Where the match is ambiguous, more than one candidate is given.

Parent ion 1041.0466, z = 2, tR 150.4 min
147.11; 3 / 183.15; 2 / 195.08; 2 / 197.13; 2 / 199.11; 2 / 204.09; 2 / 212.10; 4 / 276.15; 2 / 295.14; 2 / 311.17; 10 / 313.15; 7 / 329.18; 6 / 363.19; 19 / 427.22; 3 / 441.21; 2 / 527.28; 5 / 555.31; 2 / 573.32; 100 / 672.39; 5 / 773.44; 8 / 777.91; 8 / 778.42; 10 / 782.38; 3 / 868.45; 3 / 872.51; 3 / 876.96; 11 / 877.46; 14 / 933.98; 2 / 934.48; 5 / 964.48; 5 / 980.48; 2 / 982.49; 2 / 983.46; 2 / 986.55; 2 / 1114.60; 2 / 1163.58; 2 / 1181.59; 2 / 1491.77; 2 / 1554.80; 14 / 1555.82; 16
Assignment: ITNPTPSQQQNVTVPISEK
Chance of being right: 99%
Elemental formula: C89H149N25O32 | Theoretical neutral mass: 2080.0800 Da | Precursor mass error: -0.7 ppm | Bonds covered: 12 of 18 | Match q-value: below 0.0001
Annotated peaks: 147.11: y1 | 197.13: b2-18 | 199.11: int. PT | 212.10: int. NP | 276.15: y2 | 295.14: int. TNP-18 | 311.17: b3-18 | 313.15: int. TNP | 329.18: b3 | 363.19: y3 | 427.22: int. PISE | 441.21: int. PSQQ | 527.28: b5 | 555.31: y5-18 | 573.32: y5 | 672.39: y6 | 773.44: y7 | 777.91: y14^2 | 778.42: y14^2 iso1 | 868.45: y16-17^2 | 872.51: y8 | 876.96: y16^2 | 877.46: y16^2 iso1 | 933.98: y17^2 | 986.55: y9 | 1114.60: y10 | 1554.80: y14 | 1555.82: y14 iso1

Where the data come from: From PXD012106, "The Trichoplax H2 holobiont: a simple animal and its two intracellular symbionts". Sample species: Trichoplax sp. H2. The digest was prepared with trypsin. The mass spectrometer used was Q Exactive, with HCD as the fragmentation method.